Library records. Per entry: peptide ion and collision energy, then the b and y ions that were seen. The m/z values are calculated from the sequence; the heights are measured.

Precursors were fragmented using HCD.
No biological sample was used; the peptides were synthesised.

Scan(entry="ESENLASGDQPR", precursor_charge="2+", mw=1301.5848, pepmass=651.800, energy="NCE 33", msms=[(175.119, 0.03, "y1"), (217.082, 0.07, "b2"), (272.172, 0.16, "y2"), (330.159, 0.01, "y6++"), (346.124, 0.04, "b3"), (365.678, 0.01, "y7++"), (400.230, 0.27, "y3"), (422.220, 0.01, "y8++"), (460.167, 0.06, "b4"), (515.257, 0.05, "y4"), (572.279, 0.26, "y5"), (573.251, 0.09, "b5"), (644.289, 0.02, "b6"), (659.311, 0.77, "y6"), (730.348, 1.00, "y7"), (843.432, 0.19, "y8"), (957.475, 0.13, "y9"), (1086.517, 0.03, "y10"), (1173.549, 0.01, "y11")])

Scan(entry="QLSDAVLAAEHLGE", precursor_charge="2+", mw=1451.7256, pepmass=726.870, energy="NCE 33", msms=[(148.060, 0.61, "y1"), (205.082, 0.09, "y2"), (242.150, 0.55, "b2"), (329.182, 0.63, "b3"), (455.225, 0.79, "y4"), (515.246, 0.14, "b5"), (562.783, 0.17, "y11++"), (584.267, 0.22, "y5"), (614.314, 0.13, "b6"), (655.305, 0.43, "y6"), (726.342, 0.74, "y7"), (727.398, 1.00, "b7"), (839.426, 0.92, "y8"), (938.494, 0.28, "y9"), (1009.531, 0.25, "y10"), (1124.558, 0.62, "y11"), (1211.590, 0.45, "y12")])

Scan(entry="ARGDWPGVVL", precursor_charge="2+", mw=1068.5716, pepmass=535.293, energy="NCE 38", msms=[(132.102, 0.10, "y1"), (228.146, 0.02, "b2"), (231.170, 0.20, "y2"), (285.167, 0.01, "b3"), (293.640, 0.01, "b5++"), (342.167, 0.03, "b6++"), (370.677, 0.05, "b7++"), (400.194, 0.33, "b4"), (420.212, 0.02, "b8++"), (484.313, 0.01, "y5"), (586.273, 0.20, "b5"), (683.326, 0.01, "b6"), (740.347, 1.00, "b7"), (839.416, 0.45, "b8"), (938.484, 0.04, "b9")])

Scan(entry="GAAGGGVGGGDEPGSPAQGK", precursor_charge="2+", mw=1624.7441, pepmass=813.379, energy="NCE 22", msms=[(147.113, 0.05, "y1"), (204.134, 0.26, "y2"), (257.124, 0.04, "b4"), (314.146, 0.06, "b5"), (332.193, 0.12, "y3"), (371.167, 0.13, "b6"), (470.236, 0.51, "b7"), (500.283, 0.84, "y5"), (527.257, 0.14, "b8"), (584.279, 0.07, "b9"), (587.315, 0.07, "y6"), (628.299, 0.06, "y14++"), (641.300, 0.03, "b10"), (644.336, 0.04, "y7"), (656.810, 0.09, "y15++"), (685.321, 0.14, "y16++"), (713.831, 0.34, "y17++"), (741.389, 0.90, "y8"), (749.350, 0.34, "y18++"), (756.327, 0.16, "b11"), (784.869, 0.03, "y19++"), (870.432, 0.19, "y9"), (885.370, 0.45, "b12"), (985.458, 0.06, "y10"), (1039.444, 0.04, "b14"), (1042.480, 0.15, "y11"), (1099.501, 0.28, "y12"), (1126.476, 0.35, "b15"), (1156.523, 1.00, "y13"), (1255.591, 0.09, "y14"), (1294.566, 0.08, "b17"), (1312.613, 0.06, "y15"), (1369.634, 0.04, "y16"), (1422.624, 0.13, "b18")])

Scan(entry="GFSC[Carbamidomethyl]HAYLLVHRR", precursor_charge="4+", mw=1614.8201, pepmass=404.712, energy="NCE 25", msms=[(175.119, 0.03, "y1"), (205.097, 0.04, "b2"), (284.177, 0.01, "y4++"), (340.719, 0.01, "y5++"), (388.896, 0.19, "y9+++"), (397.261, 0.02, "y6++"), (442.240, 0.11, "y10+++"), (468.279, 0.01, "y3"), (471.251, 1.00, "y11+++"), (478.793, 0.08, "y7++"), (514.312, 0.18, "y8++"), (520.273, 0.03, "y12+++"), (582.841, 0.34, "y9++"), (662.856, 0.02, "y10++")])